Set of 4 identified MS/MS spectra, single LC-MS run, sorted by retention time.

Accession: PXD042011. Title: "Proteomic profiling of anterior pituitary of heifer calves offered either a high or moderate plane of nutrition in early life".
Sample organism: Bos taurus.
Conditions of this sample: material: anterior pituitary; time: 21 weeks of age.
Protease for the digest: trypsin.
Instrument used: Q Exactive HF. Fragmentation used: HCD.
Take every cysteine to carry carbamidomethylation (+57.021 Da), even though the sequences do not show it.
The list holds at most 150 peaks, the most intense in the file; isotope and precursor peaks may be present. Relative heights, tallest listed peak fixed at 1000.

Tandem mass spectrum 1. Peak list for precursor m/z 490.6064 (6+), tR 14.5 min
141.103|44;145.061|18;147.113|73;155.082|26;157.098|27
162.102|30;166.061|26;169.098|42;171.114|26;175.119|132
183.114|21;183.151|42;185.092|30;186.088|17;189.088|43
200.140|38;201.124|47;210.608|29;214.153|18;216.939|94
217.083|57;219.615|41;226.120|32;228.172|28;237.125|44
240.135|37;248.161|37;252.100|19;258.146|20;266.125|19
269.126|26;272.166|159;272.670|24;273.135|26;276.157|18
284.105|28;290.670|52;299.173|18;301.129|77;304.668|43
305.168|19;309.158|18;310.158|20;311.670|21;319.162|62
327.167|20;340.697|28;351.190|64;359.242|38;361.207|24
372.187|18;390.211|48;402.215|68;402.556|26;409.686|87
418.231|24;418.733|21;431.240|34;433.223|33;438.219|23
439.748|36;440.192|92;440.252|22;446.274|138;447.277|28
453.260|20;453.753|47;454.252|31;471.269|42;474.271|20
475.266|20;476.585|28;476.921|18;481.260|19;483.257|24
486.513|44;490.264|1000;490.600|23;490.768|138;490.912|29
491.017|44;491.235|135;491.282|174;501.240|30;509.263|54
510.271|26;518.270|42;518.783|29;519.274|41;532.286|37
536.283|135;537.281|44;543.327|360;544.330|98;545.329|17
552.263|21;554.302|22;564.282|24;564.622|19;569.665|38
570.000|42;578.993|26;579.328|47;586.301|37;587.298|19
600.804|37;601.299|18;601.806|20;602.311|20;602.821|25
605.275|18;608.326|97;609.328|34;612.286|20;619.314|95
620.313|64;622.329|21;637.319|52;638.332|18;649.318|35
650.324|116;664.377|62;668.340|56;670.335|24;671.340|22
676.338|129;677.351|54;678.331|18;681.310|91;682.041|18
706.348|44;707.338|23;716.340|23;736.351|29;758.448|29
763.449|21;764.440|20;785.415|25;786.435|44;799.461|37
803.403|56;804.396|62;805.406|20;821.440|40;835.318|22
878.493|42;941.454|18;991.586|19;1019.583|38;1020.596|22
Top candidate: RGHSAQIAKPIRPGQHPAASPTHPSAIR
ID confidence: high
Chemical formula: C127H208N46O35; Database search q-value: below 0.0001
Matched peaks:
y1+	175.119
b4-H2O++	210.608
b4++	219.615
int PAA	240.135
y5++	272.166
y5++ isotope	272.670
b6-H2O++	310.158
b6++	319.162
int PAAS	327.167
y6++	340.697
b3+	351.190
y3+	359.242
y12+++	402.215
y8-NH3++	431.240
int PTHP	433.223
b4+	438.219
y8++	439.748
y8++ isotope	440.252
y4+	446.274
y4+ isotope	447.277
b9++	475.266
y9++	483.257
b5+	509.263
b5+ isotope	510.271
y10++	518.783
y5+	543.327
y5+ isotope	544.330
y5+ 2nd isotope	545.329
y11++	554.302
b16+++	578.993
b16+++ isotope	579.328
y12++	602.821
a6+	609.328
b6-H2O+	619.314
b6-H2O+ isotope	620.313
b6+	637.319
b15++	799.461
b8+	821.440
y8+	878.493
Looks chimeric with: RLNSHINALHQGTQTNR, charge 4, m/z 490.76; its peaks: y3+ 390.211, b4+ 471.269, y4+ 518.270, b5+ 608.326, y6+ 676.338, y7+ 804.396, y8+ 941.454, b9+ 1019.583

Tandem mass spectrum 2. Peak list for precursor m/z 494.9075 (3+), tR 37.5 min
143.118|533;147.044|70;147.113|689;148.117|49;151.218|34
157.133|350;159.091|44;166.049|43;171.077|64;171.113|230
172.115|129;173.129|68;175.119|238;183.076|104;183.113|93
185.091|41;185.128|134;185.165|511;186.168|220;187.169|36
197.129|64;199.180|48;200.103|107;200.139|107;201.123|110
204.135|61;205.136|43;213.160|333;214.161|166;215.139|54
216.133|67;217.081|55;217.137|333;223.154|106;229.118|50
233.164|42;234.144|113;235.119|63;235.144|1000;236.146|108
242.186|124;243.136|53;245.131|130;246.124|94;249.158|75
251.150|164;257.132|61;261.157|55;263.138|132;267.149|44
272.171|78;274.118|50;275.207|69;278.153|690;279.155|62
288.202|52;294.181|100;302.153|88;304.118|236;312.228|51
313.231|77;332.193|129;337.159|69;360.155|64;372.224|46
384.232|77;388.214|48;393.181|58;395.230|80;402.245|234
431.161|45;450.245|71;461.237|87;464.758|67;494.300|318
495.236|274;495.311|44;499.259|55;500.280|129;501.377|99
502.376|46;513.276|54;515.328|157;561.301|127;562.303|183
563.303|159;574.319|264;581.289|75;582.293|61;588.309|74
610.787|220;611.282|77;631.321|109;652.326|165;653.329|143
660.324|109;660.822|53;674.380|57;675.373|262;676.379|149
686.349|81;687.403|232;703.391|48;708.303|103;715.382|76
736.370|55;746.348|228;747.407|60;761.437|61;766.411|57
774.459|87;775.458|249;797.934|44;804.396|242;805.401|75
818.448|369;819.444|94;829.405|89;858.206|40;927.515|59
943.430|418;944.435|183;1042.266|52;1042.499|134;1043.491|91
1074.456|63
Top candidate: YVNLREPSMDMK
ID confidence: high
Chemical formula: C63H103N17O20S2; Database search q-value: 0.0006
Matched peaks:
y1+	147.113
y1+ isotope	148.117
a2+	235.144
a2+ isotope	236.146
b2-H2O+	245.131
b2+	263.138
y2+	278.153
y2+ isotope	279.155
b3-NH3+	360.155
int NLR	384.232
y3+	393.181
int PSMD	431.161
int NLRE	513.276
y10++	610.787
y11++	660.324
y11++ isotope	660.822
y6+	708.303
Looks chimeric with: AQHLHQLAADTFK, charge 3, m/z 493.93; its peaks: b2+ 200.103, y2+ 294.181, b3+ 337.159, y3+ 395.230, b4+ 450.245, y5+ 581.289, y6+ 652.326

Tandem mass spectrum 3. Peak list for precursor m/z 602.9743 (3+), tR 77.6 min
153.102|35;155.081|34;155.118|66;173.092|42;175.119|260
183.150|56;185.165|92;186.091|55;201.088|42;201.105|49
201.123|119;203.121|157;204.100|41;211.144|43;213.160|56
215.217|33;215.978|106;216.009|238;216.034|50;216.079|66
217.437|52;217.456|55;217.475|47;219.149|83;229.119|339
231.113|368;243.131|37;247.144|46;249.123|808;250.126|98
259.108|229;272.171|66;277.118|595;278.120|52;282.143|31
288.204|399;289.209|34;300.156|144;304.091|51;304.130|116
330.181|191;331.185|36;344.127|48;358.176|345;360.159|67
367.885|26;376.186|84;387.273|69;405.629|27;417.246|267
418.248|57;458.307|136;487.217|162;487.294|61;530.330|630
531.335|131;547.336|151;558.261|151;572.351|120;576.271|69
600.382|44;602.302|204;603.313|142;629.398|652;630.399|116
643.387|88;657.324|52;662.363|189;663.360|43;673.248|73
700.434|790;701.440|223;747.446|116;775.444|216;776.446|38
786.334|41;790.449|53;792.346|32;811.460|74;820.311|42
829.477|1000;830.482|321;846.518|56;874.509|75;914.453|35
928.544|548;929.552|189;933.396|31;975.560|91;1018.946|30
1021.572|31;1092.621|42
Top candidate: LPMDEEAFVIDFKPR
ID confidence: fairly high
Chemical formula: C83H127N19O24S; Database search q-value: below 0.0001
Matched peaks:
y1+	175.119
a2+	183.150
b2+	211.144
y2+	272.171
y4+	547.336
y5+	662.363
y6+	775.444
y6+ isotope	776.446
b7+	786.334
y7+	874.509
b8+	933.396
y8+	1021.572
y9+	1092.621
Looks chimeric with: EFVEAVLELR, charge 2, m/z 602.83; its peaks: b2+ 277.118, y2+ 288.204, b3+ 376.186, y3+ 417.246, y4+ 530.330, y5+ 629.398, y6+ 700.434, y7+ 829.477, y8+ 928.544

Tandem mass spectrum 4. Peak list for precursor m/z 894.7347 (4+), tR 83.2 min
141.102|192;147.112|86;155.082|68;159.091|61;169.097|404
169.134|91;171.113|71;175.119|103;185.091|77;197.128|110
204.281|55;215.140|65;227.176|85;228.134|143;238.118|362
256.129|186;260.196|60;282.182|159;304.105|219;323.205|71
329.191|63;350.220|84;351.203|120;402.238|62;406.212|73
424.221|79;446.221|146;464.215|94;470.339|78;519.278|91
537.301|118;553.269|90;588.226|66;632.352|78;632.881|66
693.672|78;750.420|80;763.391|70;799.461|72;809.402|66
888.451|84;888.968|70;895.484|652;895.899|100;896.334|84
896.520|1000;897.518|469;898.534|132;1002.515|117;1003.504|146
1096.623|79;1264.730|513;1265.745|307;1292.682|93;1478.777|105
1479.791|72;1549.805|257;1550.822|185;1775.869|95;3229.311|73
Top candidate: LVHTLDDRTQLWAPEPGTPALPASLPSQNPILK
ID confidence: fairly high
Chemical formula: C162H259N43O48; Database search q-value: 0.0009
Matched peaks:
y1+	147.112
imm. W	159.091
int PGT-H2O	238.118
int PGT	256.129
y2+	260.196
int PAL	282.182
b3+	350.220
y4+	470.339
int PGTPAL	537.301
y7+	799.461
b15++	888.451
y8+	896.520
y8+ isotope	897.518
y10+	1096.623
y12+	1264.730
b11+	1292.682
b12+	1478.777
b12+ isotope	1479.791
b13+	1549.805
b13+ isotope	1550.822
b15+	1775.869